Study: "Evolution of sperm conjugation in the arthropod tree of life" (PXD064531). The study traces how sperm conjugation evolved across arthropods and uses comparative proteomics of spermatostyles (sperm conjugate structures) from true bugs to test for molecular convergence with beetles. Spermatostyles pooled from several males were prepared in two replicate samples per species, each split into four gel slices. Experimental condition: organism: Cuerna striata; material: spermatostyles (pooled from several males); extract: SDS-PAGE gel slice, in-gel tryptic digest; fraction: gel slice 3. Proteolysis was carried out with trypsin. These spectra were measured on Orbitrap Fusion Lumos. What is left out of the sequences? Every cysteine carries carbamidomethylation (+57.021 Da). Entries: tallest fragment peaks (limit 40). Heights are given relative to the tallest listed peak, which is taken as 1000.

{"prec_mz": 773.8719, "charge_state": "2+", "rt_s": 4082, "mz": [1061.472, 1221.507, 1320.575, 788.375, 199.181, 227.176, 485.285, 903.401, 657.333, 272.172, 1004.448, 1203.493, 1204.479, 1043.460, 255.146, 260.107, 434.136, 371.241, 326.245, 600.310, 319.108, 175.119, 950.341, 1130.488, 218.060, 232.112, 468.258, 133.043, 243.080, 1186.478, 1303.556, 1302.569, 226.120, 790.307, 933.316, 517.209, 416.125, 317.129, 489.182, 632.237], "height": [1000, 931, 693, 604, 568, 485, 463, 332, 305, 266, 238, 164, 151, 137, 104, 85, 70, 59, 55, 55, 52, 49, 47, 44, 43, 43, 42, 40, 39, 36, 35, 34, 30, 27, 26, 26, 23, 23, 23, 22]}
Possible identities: {"LIVCGTDMGDNVPR": "99%"}
Elemental formula: C63H107N19O22S2
Monoisotopic mass: 1545.7279 Da
Mass error: +0.8 ppm
Share of listed intensity explained: 95%
Backbone bonds with an ion: 12 of 13
Precursor neutral mass: 1545.729 Da
Fragment annotation: y_1 at 175.119; y_2 at 272.172; y_3 at 371.241; y_4 at 485.285; y_5 at 600.310; y_6 at 657.333; y_7 at 788.375; y_8 at 903.401; y_9 at 1004.448; y_10 at 1061.472; y_11 at 1221.507; y_12 at 1320.575; b_2 at 227.176; b_3 at 326.245; y_2-NH3 at 255.146; y_10-H2O at 1043.460; y_11-H2O at 1203.493; y_11-NH3 at 1204.479; y_12-H2O at 1302.569; y_12-NH3 at 1303.556; a_2 at 199.181; int CG at 218.060; int VC-CO at 232.112; int VC at 260.107; int VCG at 317.129; int CGT at 319.108; int CGTD at 434.136; immonium C(cam) at 133.043